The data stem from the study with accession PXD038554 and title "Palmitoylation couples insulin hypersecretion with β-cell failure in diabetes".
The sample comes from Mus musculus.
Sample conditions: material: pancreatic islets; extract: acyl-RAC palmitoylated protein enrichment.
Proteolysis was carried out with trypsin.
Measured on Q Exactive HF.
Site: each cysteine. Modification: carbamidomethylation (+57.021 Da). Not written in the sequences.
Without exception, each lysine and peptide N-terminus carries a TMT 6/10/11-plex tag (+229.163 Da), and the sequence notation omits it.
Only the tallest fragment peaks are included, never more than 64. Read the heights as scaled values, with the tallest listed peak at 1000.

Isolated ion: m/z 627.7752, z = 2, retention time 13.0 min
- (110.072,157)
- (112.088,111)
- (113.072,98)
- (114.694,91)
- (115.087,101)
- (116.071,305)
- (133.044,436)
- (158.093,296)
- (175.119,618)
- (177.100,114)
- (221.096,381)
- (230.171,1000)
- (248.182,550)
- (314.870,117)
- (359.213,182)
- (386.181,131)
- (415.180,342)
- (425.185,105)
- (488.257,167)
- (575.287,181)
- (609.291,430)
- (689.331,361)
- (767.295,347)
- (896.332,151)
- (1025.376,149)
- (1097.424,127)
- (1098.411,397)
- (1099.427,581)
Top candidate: EESNCCAR
Certainty: 99%
Modified residues: only the fixed ones
Calculated monoisotopic mass: 1253.5332 Da
Mass error: +2.1 ppm
Intensity explained: 48%
Backbone bonds with an ion: 5 of 7
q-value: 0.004
Source protein: Phospholipid scramblase 3 (Plscr3, Q9JIZ9)
Taxon: Mus musculus
Neutral mass: 1253.536 Da
Peptide ends: one end was not made by the enzyme
Identified fragments: {"112.088": "R-NH3 immonium", "133.044": "C(cam) immonium", "158.093": "y1-NH3", "175.119": "y1", "230.171": "whole tag", "359.213": "b1", "488.257": "b2", "575.287": "b3", "689.331": "b4", "767.295": "y6", "896.332": "y7"}